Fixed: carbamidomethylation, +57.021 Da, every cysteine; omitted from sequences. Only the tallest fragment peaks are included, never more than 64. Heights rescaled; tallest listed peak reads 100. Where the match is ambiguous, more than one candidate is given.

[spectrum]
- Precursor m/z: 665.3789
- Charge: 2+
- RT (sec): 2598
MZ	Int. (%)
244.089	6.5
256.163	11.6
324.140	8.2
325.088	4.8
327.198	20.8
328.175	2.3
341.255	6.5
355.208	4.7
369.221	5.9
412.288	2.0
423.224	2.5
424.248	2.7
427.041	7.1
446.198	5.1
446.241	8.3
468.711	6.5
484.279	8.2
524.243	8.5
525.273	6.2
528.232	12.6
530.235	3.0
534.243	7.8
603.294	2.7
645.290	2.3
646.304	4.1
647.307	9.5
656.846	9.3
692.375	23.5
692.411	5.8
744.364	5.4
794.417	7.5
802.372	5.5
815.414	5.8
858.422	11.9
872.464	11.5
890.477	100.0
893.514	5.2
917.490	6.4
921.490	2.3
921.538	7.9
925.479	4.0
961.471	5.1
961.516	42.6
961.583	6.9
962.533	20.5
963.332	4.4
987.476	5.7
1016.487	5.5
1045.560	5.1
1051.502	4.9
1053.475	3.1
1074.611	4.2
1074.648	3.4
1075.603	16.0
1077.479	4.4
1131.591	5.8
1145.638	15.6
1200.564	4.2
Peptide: LAAIAPTPWYVK (prob. 0.90)
Molecular formula: C66H100N14O15; Monoisotopic mass: 1328.7493 Da; Source protein: PiuB-family transmembrane transporter (CCNA_03022, A0A0H3CDQ3); Position in protein: 335-346; Observed mass: 1328.743 Da; Peptide ends: one end was not made by the enzyme; Stretches of unproven order: L1-A2, P6-T7, P8-K12
Peak assignments:
890.477	y7
961.516	y8
692.375	y5
1145.638	y10
256.163	b3
872.464	y7-H2O
1074.611	y9

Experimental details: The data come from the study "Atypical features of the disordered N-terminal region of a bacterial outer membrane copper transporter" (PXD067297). The sample comes from Caulobacter vibrioides NA1000. Digestion protease: trypsin. Instrument | timsTOF Pro.